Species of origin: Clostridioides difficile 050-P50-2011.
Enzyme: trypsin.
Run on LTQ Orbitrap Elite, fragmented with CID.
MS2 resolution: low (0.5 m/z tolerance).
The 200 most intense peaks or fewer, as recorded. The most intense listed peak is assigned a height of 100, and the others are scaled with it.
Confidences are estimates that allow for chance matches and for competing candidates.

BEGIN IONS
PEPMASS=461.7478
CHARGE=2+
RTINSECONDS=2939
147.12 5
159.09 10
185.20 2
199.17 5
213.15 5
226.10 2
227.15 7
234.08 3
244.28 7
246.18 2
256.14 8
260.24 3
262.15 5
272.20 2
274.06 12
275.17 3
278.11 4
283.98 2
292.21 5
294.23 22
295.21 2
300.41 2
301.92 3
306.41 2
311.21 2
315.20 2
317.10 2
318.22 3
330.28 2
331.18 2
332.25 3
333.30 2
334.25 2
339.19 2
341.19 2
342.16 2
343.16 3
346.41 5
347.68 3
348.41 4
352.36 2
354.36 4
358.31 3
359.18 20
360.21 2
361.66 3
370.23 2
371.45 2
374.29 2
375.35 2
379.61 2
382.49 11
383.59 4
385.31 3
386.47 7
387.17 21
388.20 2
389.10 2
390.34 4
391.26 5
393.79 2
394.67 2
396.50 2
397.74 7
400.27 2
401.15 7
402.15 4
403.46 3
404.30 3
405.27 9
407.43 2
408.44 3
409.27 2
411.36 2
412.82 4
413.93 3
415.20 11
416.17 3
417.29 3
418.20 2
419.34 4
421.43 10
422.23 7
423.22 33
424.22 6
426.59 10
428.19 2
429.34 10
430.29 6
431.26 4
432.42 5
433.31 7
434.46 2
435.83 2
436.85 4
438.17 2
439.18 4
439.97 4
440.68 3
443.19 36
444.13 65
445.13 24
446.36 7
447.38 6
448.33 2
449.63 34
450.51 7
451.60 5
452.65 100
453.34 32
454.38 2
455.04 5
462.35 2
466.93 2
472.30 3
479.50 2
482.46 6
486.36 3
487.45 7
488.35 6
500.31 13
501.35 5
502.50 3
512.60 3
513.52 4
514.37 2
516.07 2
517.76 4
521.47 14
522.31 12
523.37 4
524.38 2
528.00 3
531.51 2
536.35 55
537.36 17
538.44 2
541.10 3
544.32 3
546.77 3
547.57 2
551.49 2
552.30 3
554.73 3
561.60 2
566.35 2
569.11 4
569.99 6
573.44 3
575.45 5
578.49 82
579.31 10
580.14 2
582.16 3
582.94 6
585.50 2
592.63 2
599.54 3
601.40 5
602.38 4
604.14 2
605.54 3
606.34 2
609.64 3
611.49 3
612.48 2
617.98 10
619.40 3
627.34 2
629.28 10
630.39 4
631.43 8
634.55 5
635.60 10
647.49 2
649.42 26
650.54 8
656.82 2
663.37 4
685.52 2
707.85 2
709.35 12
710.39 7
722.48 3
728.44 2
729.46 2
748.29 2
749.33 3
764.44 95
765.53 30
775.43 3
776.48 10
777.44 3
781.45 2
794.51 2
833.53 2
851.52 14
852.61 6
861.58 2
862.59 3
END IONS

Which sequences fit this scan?
ASDLIEFK
ID confidence: 0.99

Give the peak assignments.
y1 at 147.12, b2 at 159.09, a3 at 246.18, b3-H2O at 256.14, b3 at 274.06, y2 at 294.23, a4 at 359.18, b4 at 387.17, b4 13C at 388.20, y3-H2O at 405.27, y3 at 423.22, y3 13C at 424.22, precursor-H2O++ at 452.65, b5 at 500.31, b5 13C at 501.35, y4 at 536.35, y4 13C at 537.36, b6 at 629.28, b6 13C at 630.39, y5 at 649.42, y5 13C at 650.54, y6 at 764.44, y6 13C at 765.53, b7 at 776.48, b7 13C at 777.44, y7 at 851.52, y7 13C at 852.61